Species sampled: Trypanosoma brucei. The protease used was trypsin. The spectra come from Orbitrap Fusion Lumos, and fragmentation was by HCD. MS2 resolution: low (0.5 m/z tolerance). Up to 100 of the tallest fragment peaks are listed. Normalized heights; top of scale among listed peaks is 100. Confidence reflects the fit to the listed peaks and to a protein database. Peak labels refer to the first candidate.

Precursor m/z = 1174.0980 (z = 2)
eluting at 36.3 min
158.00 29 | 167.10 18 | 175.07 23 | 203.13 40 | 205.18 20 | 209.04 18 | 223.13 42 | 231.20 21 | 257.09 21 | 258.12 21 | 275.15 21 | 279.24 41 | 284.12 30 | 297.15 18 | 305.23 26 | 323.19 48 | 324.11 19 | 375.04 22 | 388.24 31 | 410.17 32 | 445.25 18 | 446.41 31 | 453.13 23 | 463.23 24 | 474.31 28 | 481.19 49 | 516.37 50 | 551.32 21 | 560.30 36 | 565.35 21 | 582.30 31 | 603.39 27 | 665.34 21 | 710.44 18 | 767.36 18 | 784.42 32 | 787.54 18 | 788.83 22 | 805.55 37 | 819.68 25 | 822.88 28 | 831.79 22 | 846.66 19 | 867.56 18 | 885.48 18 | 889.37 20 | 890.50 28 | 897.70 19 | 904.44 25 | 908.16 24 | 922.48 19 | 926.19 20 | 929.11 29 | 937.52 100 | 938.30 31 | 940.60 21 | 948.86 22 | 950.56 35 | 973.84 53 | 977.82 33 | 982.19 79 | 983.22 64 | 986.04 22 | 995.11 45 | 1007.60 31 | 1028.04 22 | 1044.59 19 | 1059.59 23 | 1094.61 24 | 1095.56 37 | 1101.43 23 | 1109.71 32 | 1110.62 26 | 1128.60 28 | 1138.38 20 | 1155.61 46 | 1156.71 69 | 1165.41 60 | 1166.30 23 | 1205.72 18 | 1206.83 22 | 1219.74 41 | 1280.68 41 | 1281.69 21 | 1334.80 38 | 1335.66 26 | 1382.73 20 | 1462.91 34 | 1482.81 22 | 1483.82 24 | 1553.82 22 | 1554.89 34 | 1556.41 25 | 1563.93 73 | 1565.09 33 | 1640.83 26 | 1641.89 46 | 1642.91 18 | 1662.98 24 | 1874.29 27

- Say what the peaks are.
  203.13,a2
231.20,b2
275.15,y2
388.24,y3
474.31,b4
516.37,y4
767.36,b7-NH3
784.42,b7
819.68,y7
867.56,b8-H2O
885.48,b8
890.50,y8
937.52,y17++
1128.60,b10
1165.41,prec-H2O++
1219.74,y11
1334.80,y12
1335.66,y12 iso1
1462.91,y13
1563.93,y14
1565.09,y14 iso1
1662.98,y15

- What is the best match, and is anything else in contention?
  VMENPNVTKDELSASTDKLQK (prob. 0.99)

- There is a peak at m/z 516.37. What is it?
  mz=516.37; ion=y4; description=the last 4 residues (KLQK), charge 1+